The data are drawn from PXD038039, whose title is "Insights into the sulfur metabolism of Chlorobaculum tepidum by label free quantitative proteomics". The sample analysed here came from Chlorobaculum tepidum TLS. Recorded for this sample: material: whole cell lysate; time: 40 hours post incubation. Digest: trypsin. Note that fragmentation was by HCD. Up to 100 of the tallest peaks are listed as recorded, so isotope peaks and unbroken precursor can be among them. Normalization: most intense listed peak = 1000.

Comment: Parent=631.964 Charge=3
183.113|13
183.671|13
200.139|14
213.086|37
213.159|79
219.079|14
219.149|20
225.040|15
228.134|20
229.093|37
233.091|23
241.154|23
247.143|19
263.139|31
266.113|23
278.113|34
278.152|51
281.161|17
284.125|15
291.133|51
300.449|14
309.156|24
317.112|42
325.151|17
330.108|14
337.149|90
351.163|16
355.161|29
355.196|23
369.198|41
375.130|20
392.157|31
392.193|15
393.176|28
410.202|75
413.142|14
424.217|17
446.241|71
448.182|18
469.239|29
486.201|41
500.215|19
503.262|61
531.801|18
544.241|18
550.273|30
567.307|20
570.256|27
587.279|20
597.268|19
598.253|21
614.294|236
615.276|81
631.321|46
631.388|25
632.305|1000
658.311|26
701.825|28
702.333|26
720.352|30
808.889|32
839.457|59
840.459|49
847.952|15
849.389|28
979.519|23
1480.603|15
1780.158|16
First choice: YNTLSTDHLEHVDHGR [probable]
Elemental formula: C80H120N26O28 | Calculated mass: 1892.8765 Da | Bonds covered: 7 of 15 | Protein match: Hydrolase, haloacid dehalogenase-like family (CT1315, Q8KCU5) | Order taken from the database: Y1-N2, T3-L4, T6-D7, H8-L9, H11-D13, H14-R16
Ions assigned:
369.198 y3
720.352 y6
849.389 y7
550.273 y9^2
658.311 y11^2
701.825 y12^2
808.889 y14^2
278.113 b2
351.163 a3
702.333 y12^2 iso1